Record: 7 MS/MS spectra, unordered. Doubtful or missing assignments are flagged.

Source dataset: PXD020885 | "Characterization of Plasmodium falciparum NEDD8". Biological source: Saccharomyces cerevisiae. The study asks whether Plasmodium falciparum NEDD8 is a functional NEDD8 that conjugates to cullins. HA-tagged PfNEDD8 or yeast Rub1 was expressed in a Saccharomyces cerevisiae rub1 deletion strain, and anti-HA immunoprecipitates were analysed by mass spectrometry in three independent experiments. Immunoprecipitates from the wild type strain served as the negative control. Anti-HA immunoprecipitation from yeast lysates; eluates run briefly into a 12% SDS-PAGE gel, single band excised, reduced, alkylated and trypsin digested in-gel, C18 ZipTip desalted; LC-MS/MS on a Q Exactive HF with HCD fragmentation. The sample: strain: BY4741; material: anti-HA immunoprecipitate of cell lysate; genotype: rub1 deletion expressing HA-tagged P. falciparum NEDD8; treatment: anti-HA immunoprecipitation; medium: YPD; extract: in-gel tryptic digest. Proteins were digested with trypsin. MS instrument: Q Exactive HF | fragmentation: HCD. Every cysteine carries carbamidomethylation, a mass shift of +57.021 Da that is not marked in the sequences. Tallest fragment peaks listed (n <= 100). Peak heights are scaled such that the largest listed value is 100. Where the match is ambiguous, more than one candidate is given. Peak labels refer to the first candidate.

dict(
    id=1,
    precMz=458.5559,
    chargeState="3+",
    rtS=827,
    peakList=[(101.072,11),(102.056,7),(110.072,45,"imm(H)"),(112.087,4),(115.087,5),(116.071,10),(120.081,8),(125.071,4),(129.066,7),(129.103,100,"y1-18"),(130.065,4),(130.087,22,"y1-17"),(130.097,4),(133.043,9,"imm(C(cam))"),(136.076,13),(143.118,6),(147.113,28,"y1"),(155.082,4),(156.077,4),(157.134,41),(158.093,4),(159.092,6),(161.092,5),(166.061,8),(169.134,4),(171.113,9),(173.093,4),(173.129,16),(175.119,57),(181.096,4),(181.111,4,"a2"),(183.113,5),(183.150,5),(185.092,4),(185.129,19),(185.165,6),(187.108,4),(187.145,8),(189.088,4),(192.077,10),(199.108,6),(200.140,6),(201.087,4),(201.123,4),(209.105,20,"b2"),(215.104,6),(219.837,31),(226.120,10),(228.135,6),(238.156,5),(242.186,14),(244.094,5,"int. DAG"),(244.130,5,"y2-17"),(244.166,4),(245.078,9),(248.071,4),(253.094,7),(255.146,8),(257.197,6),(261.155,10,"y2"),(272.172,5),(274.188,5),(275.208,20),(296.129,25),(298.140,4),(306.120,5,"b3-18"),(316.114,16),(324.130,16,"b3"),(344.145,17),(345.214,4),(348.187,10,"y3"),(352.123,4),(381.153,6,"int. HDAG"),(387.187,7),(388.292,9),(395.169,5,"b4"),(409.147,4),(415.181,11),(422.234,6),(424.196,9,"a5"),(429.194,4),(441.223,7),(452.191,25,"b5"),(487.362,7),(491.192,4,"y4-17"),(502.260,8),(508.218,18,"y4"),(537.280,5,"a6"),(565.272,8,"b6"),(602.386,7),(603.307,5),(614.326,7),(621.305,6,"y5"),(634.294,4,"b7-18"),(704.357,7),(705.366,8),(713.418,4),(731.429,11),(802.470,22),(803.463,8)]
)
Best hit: AHDAGISTLCSNK [0.99]

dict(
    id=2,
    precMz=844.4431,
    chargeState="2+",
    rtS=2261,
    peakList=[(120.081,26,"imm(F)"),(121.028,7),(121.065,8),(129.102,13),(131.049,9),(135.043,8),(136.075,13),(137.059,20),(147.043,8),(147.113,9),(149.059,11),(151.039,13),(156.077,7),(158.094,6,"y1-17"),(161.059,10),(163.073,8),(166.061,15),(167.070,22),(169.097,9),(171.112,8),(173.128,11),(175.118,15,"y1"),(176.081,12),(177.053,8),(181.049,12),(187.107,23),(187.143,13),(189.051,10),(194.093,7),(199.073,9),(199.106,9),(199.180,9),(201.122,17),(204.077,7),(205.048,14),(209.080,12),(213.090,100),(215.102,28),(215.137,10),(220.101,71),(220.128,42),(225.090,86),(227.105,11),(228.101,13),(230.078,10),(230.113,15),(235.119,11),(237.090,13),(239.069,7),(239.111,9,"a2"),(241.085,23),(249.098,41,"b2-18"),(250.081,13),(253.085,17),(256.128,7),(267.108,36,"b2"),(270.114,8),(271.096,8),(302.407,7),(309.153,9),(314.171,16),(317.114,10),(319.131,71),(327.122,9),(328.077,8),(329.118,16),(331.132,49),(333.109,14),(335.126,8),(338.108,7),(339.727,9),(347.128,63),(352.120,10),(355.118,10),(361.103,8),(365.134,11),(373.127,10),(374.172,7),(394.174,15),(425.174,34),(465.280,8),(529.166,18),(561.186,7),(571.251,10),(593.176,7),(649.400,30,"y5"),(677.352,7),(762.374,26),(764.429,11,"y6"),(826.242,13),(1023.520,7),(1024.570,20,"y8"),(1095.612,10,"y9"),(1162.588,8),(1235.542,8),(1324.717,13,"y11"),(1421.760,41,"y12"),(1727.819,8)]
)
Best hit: EHPTQAFLDLFTIR [0.99]

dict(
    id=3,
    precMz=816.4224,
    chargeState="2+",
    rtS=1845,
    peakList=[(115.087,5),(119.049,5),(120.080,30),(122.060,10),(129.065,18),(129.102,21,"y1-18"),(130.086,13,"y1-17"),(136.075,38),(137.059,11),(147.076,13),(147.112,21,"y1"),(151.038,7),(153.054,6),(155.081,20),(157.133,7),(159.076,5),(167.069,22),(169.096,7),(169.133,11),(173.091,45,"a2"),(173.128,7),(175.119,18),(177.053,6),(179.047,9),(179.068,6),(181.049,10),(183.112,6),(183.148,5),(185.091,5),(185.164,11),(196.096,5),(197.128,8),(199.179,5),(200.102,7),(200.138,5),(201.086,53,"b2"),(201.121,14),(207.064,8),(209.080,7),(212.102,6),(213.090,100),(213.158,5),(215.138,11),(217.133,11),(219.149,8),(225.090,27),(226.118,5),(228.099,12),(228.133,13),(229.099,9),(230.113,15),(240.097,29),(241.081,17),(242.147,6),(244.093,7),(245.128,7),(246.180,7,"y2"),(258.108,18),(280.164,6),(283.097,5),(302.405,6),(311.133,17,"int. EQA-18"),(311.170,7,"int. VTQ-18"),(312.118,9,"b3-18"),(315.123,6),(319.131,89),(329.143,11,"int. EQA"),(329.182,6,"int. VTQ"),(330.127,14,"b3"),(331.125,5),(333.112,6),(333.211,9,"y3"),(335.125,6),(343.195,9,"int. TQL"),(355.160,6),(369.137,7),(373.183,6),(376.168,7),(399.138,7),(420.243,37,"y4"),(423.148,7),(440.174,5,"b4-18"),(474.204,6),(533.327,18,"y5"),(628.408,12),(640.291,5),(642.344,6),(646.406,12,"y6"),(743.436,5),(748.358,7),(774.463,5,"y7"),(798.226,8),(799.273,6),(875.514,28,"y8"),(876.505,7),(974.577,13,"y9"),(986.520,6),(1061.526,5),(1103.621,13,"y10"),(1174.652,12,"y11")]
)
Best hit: AEEQAEVTQLISSVK [0.99]

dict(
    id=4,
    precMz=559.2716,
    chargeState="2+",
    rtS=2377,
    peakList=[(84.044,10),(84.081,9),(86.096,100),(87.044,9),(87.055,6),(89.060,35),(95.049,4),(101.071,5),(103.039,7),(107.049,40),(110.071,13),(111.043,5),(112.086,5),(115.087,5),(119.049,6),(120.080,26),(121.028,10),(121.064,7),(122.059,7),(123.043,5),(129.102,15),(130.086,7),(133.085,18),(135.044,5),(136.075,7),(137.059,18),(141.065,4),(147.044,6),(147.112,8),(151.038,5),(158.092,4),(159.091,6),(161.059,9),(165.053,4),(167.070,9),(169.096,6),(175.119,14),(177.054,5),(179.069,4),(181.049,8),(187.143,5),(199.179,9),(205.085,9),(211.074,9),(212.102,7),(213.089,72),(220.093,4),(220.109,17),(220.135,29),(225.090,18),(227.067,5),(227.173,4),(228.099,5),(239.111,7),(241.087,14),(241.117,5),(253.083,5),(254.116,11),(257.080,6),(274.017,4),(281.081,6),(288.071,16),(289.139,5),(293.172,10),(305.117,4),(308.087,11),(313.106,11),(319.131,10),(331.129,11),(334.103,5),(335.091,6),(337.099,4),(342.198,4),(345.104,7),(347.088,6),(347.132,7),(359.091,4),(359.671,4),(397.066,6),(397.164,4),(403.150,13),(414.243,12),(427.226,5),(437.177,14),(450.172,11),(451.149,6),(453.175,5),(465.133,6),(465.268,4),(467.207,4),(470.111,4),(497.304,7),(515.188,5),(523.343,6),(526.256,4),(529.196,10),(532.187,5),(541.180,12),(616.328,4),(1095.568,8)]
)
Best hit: unknown

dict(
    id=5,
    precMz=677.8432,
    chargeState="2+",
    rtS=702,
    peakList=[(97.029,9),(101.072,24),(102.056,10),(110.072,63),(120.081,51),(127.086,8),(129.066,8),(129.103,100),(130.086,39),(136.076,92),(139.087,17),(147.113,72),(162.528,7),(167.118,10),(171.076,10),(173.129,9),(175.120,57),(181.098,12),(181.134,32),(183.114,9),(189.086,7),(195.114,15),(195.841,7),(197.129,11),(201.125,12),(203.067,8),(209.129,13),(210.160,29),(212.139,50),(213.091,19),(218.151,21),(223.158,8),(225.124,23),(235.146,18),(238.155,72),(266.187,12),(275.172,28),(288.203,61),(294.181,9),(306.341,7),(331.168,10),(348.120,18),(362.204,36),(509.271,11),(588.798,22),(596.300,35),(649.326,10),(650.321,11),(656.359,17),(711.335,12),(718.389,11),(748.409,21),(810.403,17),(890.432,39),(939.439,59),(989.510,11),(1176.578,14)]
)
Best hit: no reliable match

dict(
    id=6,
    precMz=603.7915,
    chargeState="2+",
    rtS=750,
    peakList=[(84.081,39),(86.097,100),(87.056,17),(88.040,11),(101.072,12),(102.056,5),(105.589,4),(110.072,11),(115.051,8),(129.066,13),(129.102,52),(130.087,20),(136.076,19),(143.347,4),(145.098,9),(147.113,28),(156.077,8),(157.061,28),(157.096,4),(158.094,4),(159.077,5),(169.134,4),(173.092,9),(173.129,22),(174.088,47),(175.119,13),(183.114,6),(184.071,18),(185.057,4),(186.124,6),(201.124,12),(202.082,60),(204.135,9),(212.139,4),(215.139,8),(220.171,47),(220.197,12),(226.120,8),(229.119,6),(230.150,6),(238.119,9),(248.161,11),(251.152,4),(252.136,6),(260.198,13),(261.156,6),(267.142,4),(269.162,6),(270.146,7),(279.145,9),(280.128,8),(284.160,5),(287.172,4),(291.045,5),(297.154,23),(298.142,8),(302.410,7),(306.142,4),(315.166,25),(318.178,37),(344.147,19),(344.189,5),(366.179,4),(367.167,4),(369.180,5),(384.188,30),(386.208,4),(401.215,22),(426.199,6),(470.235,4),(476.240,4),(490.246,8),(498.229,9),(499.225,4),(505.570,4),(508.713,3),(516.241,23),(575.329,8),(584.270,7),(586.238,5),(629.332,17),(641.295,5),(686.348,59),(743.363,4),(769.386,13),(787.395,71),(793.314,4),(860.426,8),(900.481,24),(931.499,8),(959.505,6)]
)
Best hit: unknown

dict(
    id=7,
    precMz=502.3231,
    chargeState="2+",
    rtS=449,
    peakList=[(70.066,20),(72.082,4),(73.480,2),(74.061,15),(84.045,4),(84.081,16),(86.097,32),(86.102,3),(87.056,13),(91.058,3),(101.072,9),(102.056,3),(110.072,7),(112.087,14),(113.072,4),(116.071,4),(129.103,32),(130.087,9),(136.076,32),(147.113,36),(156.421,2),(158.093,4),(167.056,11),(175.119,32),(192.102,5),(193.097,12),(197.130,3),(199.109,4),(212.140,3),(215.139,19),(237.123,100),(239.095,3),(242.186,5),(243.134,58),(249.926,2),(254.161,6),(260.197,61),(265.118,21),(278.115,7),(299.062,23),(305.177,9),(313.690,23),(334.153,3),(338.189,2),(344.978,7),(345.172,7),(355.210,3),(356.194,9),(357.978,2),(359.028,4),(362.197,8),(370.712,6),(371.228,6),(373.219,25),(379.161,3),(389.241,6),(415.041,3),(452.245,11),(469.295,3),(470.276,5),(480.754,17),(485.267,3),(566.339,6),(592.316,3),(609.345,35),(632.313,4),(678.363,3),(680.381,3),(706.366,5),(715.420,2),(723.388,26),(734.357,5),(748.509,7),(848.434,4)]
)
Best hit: unassigned